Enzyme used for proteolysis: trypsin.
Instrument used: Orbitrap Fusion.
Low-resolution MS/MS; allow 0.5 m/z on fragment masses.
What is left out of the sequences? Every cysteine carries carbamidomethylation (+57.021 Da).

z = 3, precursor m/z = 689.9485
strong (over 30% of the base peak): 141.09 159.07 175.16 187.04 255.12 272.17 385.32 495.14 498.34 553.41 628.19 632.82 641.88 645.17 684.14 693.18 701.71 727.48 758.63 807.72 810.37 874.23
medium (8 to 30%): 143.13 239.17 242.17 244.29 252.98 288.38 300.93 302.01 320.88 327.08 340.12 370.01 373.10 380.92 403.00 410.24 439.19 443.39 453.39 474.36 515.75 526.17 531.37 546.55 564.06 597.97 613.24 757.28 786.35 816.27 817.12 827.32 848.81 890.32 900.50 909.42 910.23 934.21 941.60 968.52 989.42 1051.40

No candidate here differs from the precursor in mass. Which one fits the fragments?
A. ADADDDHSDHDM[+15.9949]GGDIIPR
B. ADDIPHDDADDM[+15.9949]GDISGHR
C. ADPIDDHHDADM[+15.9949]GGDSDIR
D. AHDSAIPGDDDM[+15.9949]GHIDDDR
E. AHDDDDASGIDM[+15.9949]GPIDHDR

Candidate A, ADADDDHSDHDM[+15.9949]GGDIIPR. Ion types: b and y; matched: 16 for A, 7 for B, 6 for C, 5 for D and 4 for E.

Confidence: high, 99%
Interpreted peaks: {"159.07": "a2", "175.16": "y1", "187.04": "b2", "272.17": "y2", "373.10": "b4", "385.32": "y3", "495.14": "y9(2+)", "498.34": "y4", "531.37": "b10-H2O(2+)", "564.06": "y10(2+)", "597.97": "b11(2+)", "628.19": "y17(3+)", "684.14": "precursor-H2O(3+)", "727.48": "y7", "827.32": "b8", "941.60": "y17(2+)", "989.42": "y9"}